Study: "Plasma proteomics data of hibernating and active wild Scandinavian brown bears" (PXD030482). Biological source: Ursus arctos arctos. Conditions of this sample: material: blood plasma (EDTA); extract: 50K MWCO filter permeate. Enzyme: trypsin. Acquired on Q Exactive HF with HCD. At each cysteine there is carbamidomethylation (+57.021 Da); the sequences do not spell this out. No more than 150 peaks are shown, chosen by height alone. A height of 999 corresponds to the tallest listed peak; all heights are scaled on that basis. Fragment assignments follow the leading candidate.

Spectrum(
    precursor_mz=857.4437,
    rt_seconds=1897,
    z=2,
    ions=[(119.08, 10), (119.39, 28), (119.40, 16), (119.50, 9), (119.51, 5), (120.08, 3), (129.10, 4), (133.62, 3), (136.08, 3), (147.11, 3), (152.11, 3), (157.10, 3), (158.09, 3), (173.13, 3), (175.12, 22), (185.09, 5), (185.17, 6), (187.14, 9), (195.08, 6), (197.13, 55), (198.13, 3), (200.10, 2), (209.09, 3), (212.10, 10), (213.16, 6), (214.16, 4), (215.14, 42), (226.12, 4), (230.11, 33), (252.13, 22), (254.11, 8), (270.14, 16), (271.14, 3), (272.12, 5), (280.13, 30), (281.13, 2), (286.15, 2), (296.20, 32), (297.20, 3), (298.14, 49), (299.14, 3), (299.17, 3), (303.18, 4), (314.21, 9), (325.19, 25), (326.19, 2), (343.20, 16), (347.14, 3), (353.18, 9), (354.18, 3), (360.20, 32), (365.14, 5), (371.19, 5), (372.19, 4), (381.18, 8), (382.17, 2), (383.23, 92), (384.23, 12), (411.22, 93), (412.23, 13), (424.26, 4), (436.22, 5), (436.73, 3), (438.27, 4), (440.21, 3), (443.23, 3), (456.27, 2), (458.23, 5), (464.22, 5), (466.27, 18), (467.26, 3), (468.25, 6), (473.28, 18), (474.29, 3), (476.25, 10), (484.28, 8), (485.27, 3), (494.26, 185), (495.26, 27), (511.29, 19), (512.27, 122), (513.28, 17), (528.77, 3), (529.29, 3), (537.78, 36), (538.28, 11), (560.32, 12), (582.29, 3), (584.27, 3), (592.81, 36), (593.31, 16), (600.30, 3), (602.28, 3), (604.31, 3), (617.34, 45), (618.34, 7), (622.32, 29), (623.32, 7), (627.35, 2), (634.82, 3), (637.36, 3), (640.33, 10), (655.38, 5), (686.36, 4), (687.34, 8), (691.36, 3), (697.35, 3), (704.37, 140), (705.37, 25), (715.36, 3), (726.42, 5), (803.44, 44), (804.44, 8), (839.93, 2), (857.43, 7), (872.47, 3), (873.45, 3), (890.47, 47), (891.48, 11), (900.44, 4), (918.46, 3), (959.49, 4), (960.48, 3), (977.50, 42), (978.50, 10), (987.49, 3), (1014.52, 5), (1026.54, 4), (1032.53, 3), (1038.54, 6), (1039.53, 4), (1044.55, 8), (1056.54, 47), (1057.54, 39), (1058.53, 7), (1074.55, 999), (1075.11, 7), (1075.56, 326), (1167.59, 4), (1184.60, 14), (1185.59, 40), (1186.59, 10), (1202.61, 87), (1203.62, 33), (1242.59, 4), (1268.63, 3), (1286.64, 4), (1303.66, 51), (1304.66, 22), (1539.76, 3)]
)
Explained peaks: {"175.12": "y1 +R", "303.18": "y2 +Q", "360.20": "y3 +G", "473.28": "y4 +L", "560.32": "y5 +S", "617.34": "y6 +G", "704.37": "y7 +S", "803.44": "y8 +V", "890.47": "y9 +S", "977.50": "y10 +S", "1074.55": "y11 +P", "537.78": "y11(2+)", "1202.61": "y12 +Q", "1303.66": "y13 +T", "298.14": "b3 +[-17.0265]-QSV", "411.22": "b4 +L", "512.27": "b5 +T", "640.33": "b6 +Q", "1539.76": "b16", "158.09": "y1-17", "286.15": "y2-17", "600.30": "y6-17", "686.36": "y7-18", "687.34": "y7-17", "873.45": "y9-17", "436.73": "y9-18(2+)", "959.49": "y10-18", "960.48": "y10-17", "1056.54": "y11-18", "528.77": "y11-18(2+)", "1184.60": "y12-18", "1185.59": "y12-17", "592.81": "y12-18(2+)", "1286.64": "y13-17", "280.13": "b3-18", "494.26": "b5-18", "622.32": "b6-18", "270.14": "a3", "383.23": "a4", "484.28": "a5", "157.10": "internal PS-28", "185.09": "internal PS", "185.17": "internal VL-28", "187.14": "internal LT-28", "197.13": "internal LT-18", "212.10": "internal TQ-18", "213.16": "internal VL", "215.14": "internal LT", "226.12": "internal QP", "230.11": "internal TQ", "254.11": "internal PSS-18", "272.12": "internal PSS", "296.20": "internal VLT-18", "299.17": "internal LGQ", "314.21": "internal VLT", "371.19": "internal PSSV", "458.23": "internal PSSVS", "198.13": "internal LT-18 isotope", "281.13": "b3-18 isotope", "297.20": "internal VLT-18 isotope", "299.14": "b3 isotope", "384.23": "a4 isotope", "412.23": "b4 isotope", "474.29": "y4 isotope", "495.26": "b5-18 isotope", "513.28": "b5 isotope", "538.28": "y11(2+) isotope", "593.31": "y12-18(2+) isotope", "618.34": "y6 isotope", "623.32": "b6-18 isotope", "705.37": "y7 isotope", "804.44": "y8 isotope", "891.48": "y9 isotope", "978.50": "y10 isotope", "1075.56": "y11 isotope", "1186.59": "y12-17 isotope", "1203.62": "y12 isotope", "1304.66": "y13 isotope"}
Sequence: [-17.0265]-QSVLTQPSSVSGSLGQR
How sure: confident, 99%
Modifications: cyclisation to pyroglutamate on the N-terminus
Calculated mass: 1712.8693 Da
Precursor error: +2.1 ppm
Share of listed intensity explained: 88%
Bonds covered: 14 of 16
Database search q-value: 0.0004
Protein match: Ig-like domain-containing protein (A0A452RJL6)
Protein positions: 1-17
Observed mass: 1712.873 Da
Order not shown by the fragments: Q1-V3